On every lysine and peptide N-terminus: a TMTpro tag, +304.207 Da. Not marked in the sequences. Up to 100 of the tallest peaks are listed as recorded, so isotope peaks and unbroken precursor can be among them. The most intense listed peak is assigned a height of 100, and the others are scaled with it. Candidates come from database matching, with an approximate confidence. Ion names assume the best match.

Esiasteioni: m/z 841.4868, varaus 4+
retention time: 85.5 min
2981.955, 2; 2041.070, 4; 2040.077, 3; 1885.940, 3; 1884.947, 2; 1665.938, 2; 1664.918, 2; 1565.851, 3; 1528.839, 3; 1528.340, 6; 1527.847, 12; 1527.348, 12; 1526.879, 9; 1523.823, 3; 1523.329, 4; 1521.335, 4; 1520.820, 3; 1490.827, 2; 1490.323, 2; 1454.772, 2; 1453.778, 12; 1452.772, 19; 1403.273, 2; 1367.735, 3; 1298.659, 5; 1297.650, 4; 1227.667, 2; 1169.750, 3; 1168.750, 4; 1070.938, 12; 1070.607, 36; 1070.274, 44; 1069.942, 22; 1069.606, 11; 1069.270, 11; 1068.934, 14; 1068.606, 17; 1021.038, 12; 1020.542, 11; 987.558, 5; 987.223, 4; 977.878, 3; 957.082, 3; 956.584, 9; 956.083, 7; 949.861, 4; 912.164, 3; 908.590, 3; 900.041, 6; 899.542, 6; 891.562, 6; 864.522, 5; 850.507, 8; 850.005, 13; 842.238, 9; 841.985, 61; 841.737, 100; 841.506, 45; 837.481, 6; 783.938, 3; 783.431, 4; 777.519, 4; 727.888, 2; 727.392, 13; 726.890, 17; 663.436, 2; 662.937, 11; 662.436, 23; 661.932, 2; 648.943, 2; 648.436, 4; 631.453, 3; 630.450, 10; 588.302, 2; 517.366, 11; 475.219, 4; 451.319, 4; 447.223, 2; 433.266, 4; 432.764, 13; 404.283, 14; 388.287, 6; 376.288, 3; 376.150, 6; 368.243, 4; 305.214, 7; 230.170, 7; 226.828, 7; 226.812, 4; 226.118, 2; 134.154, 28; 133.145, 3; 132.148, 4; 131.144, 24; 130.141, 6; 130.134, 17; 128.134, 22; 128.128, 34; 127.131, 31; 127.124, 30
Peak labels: {"451.319": "y1", "368.243": "y4(2+)", "864.522": "y5", "432.764": "y5(2+)", "1227.667": "y8", "1452.772": "y10", "726.890": "y10(2+)", "1565.851": "y11", "783.431": "y11(2+)", "1664.918": "y12", "2040.077": "y15", "1020.542": "y15(2+)", "987.223": "y20(3+)", "404.283": "b1", "517.366": "b2", "630.450": "b3", "777.519": "b4", "891.562": "b5", "662.436": "b6(2+)", "850.005": "b9(2+)", "899.542": "b10(2+)", "956.083": "b11(2+)", "376.288": "a1", "226.118": "internal PQ", "376.150": "internal PYD", "475.219": "internal PYDV", "588.302": "internal PYDVL", "305.214": "tag ion", "127.124": "tag reporter", "127.131": "tag reporter", "128.128": "tag reporter", "128.134": "tag reporter", "130.134": "tag reporter", "130.141": "tag reporter", "131.144": "tag reporter", "132.148": "tag reporter", "133.145": "tag reporter", "134.154": "tag reporter", "433.266": "y5(2+) isotope", "631.453": "b3 isotope", "662.937": "b6(2+) isotope", "663.436": "b6(2+) 2nd isotope", "727.392": "y10(2+) isotope", "727.888": "y10(2+) 2nd isotope", "783.938": "y11(2+) isotope", "850.507": "b9(2+) isotope", "900.041": "b10(2+) isotope", "956.584": "b11(2+) isotope", "957.082": "b11(2+) 2nd isotope", "987.558": "y20(3+) isotope", "1021.038": "y15(2+) isotope", "1453.778": "y10 isotope", "1454.772": "y10 2nd isotope", "2041.070": "y15 isotope"}
Proposed sequence: VILFNKPYDVLPQFTDEAGRK
Assignment confidence: near certain
PTMs: only the fixed ones
Elemental formula: C138[13C]21H251N31[15N]6O41
Monoisotopic mass: 3361.9220 Da
Mass error: -1.2 ppm
Explained intensity: 49%
Bonds covered: 13 of 20
Precursor neutral mass: 3361.918 Da

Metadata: Proteins were cut into peptides with trypsin. Tandem mass spectra were obtained on Orbitrap Fusion Lumos.